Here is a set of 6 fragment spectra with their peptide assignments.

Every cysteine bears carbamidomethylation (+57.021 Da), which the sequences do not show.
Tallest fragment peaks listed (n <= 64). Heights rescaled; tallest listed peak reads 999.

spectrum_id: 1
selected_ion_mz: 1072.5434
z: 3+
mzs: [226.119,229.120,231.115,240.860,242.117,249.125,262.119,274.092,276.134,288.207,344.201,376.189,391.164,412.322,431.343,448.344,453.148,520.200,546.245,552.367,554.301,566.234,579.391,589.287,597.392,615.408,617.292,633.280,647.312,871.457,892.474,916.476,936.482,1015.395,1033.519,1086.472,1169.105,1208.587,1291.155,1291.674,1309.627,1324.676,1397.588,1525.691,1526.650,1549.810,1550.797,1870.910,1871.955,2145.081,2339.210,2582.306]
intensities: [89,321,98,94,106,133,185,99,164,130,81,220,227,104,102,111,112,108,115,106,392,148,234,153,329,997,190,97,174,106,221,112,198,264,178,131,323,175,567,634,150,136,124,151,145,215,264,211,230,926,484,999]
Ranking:
  DIFTSAPFPQIQPSHPQPDVFLQAPFYK (probable, 90%)
Calculated monoisotopic mass: 3214.6128 Da
Error: -1.4 ppm
Share of listed intensity explained: 21%
Bonds covered: 8 of 27
Residues the ladder does not order: T4-A6, P7-F8, P9-H15, P16-Q17, P18-A24, P25-K28
Assignments:
y22^2: 1291.155
y4: 554.301
y20^2: 1169.105
b2: 229.120
y27^2: 1550.797
b3: 376.189
y13: 1549.810
b6-H2O: 617.292
y11: 1324.676

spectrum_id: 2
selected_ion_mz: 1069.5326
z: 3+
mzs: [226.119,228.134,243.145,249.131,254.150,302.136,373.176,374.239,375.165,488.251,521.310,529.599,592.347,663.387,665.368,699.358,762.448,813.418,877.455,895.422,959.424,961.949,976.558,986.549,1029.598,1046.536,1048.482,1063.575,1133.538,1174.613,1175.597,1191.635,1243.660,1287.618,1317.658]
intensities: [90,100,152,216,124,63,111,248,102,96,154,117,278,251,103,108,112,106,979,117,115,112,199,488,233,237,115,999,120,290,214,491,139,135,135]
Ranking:
  VGTDFLEEEITKFEDYVQSVDVAAFNKI (probable, 90%)
Calculated monoisotopic mass: 3205.5707 Da
Error: +1.6 ppm
Share of listed intensity explained: 52%
Bonds covered: 11 of 27
Residues the ladder does not order: V1-D4, F5-L6, E7-I10, T11-V17, V20-D21, N26-I28
Assignments:
y10: 1063.575
y11: 1191.635
y11-NH3: 1174.613
y5: 592.347
y6: 663.387
y3: 374.239
y10-NH3: 1046.536
y9: 976.558
y4: 521.310
internal NK: 243.145
y22^2: 1287.618
b10: 1133.538
y7: 762.448
b4: 373.176
internal VQ: 228.134
internal SVD: 302.136

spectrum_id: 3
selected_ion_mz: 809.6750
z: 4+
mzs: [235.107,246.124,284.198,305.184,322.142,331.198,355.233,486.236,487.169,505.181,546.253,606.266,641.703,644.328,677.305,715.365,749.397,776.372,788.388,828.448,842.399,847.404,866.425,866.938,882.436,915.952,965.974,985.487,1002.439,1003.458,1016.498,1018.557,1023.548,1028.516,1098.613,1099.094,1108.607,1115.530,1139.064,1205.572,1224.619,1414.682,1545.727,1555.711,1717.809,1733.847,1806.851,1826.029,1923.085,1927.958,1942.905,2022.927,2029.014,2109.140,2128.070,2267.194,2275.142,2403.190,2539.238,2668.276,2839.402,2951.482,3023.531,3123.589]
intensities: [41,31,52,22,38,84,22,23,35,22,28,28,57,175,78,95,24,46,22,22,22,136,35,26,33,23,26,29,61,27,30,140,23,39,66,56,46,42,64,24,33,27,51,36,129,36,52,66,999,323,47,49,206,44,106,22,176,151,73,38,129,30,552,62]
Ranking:
  IVALAVEHQFVTPLTAMLVESNEEGRPER (probable, 90%)
Calculated monoisotopic mass: 3234.6707 Da
Error: +0.1 ppm
Share of listed intensity explained: 37%
Bonds covered: 12 of 28
Residues the ladder does not order: I1-V2, A5-H8, T15-A16, L18-R29
Assignments:
y27: 3023.531
y17: 1927.958
y18: 2029.014
y20: 2275.142
y21: 2403.190
y15: 1717.809
y25: 2839.402
y19: 2128.070
b3: 284.198
y13: 1545.727
b10: 1108.607
y12: 1414.682
y16^2: 915.952
internal VALA: 355.233

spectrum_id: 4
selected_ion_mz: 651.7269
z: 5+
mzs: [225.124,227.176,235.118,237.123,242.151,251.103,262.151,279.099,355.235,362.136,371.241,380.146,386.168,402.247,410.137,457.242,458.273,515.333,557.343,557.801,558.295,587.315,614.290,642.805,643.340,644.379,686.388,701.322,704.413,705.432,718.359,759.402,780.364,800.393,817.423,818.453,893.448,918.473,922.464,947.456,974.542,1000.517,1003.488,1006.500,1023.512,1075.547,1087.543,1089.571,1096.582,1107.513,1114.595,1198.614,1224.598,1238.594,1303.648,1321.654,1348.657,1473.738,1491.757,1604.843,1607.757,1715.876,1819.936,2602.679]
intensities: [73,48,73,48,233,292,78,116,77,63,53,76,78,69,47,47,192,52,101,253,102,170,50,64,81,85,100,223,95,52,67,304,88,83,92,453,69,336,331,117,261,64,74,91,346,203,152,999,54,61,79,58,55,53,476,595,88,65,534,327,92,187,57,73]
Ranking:
  IQLLQHEQEGGDSSQIGLPHSSLVSSEHGGK (probable, 90%)
Calculated monoisotopic mass: 3253.5963 Da
Error: +0.5 ppm
Share of listed intensity explained: 36%
Bonds covered: 14 of 30
Residues the ladder does not order: I1-Q2, L4-D12, S14-Q15, G17-L18, S26-K31
Assignments:
y13: 1321.654
y15: 1491.757
y13-H2O: 1303.648
y16: 1604.843
b2: 242.151
y7: 701.322
b20-H2O^2: 1075.547
y17-NH3: 1715.876
y11: 1087.543
b12: 1348.657
y8: 800.393
b3: 355.235
b2-NH3: 225.124
y15-H2O: 1473.738
y10: 1000.517
y18: 1819.936
y12: 1224.598
y6: 614.290
y9^2: 457.242

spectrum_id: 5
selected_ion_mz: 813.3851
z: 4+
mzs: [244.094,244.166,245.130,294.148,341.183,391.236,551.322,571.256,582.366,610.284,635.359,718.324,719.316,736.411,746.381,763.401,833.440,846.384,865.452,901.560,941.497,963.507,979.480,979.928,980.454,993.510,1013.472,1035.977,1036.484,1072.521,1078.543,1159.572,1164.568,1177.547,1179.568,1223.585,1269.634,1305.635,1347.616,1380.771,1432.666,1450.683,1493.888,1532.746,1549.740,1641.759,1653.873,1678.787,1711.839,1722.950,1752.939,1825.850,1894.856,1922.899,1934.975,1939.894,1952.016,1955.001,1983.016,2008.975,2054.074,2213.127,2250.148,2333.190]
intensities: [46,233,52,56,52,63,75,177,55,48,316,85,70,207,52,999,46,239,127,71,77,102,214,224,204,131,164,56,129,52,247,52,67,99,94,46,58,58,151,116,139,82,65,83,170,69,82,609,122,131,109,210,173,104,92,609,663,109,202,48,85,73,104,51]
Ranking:
  ALFPHVLCHNCTVEFNFGQNETPFFPK (probable, 90%)
Calculated monoisotopic mass: 3249.5164 Da
Error: -1.6 ppm
Share of listed intensity explained: 33%
Bonds covered: 12 of 26
Residues the ladder does not order: A1-T12, G18-Q19, P23-F24, P26-K27
Assignments:
b14: 1678.787
b16: 1939.894
y5: 635.359
y2: 244.166
y8: 979.480
b15: 1825.850
y6: 736.411
b13: 1549.740
b12-H2O: 1432.666
y7: 865.452
b16-NH3: 1922.899
b12: 1450.683
y10: 1164.568
y3: 391.236

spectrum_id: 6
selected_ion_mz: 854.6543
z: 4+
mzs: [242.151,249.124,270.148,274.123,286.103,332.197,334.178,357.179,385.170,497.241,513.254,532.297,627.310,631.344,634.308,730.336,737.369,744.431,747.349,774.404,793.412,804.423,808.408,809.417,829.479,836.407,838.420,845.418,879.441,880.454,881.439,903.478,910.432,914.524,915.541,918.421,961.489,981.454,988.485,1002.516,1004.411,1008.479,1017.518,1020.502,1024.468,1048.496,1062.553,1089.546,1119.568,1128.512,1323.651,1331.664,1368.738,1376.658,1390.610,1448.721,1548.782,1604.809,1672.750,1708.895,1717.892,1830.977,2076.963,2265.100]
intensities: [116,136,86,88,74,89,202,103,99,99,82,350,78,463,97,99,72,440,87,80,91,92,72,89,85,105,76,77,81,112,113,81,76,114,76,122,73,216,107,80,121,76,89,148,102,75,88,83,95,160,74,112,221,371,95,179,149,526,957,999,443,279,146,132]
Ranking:
  QANSLMDEDFSSSEAQAHVPEVEGILDLAGGAK (probable, 90%)
Calculated monoisotopic mass: 3414.5885 Da
Error: -0.1 ppm
Share of listed intensity explained: 17%
Bonds covered: 9 of 32
Residues the ladder does not order: Q1-D9, E14-V19, P20-E23, G24-I25, D27-A29, G30-K33
Assignments:
y7: 631.344
y8: 744.431
y14: 1368.738
y23: 2265.100
b9: 1004.411
y10: 914.524
b5-NH3: 497.241
y4: 332.197
y22^2: 1089.546
y20^2: 1002.516

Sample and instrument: Source species: Danio rerio. Proteins were cut into peptides with trypsin. Instrument used: Q Exactive HF. Fragment m/z values are singly charged equivalents where a charge could be assigned, and as recorded otherwise.